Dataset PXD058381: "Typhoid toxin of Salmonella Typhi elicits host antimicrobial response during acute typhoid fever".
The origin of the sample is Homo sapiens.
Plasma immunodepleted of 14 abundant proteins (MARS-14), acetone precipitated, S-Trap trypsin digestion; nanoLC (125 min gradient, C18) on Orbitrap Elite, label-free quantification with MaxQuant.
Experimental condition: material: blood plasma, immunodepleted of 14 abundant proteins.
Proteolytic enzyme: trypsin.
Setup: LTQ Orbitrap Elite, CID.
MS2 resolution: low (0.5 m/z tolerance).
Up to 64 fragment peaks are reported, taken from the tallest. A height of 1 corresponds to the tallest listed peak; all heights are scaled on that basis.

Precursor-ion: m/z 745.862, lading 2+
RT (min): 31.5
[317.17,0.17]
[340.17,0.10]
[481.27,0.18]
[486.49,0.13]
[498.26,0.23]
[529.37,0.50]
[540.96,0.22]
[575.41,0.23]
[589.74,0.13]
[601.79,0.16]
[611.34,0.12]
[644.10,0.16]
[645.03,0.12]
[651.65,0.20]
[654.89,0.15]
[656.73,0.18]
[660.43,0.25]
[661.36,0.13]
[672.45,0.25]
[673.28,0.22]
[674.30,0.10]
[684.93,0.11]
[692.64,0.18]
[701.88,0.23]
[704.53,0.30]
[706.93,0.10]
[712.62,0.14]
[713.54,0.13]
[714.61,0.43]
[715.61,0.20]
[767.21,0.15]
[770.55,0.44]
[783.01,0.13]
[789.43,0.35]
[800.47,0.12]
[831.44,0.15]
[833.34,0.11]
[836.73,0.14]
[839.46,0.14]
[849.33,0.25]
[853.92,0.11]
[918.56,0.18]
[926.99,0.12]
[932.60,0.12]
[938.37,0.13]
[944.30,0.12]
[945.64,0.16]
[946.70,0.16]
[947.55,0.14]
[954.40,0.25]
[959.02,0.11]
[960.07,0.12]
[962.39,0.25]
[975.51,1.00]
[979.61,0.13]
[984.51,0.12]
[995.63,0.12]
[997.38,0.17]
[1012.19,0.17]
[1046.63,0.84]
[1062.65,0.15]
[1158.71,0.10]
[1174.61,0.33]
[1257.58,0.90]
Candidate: SAGTQAGEEMPVVSK
Reliability: 90%
Modifications: none; Molecular formula: C61H103N17O24S; Monoisotopic mass: 1489.7083 Da; Explained intensity: 38%; Backbone bonds with an ion: 8 of 14; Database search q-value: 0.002; Source protein: Attractin (ATRN, O75882); Residues: 1214-1228; Precursor neutral mass: 1489.709 Da; Termini: one end was not made by the enzyme
Fragment assignments:
y5	529.37
y6	660.43
y7	789.43
y8	918.56
y9	975.51
y10	1046.63
y11	1174.61
b4	317.17
b9	831.44
b10	962.39
b13	1257.58
b6-H2O	498.26
y6 isotope	661.36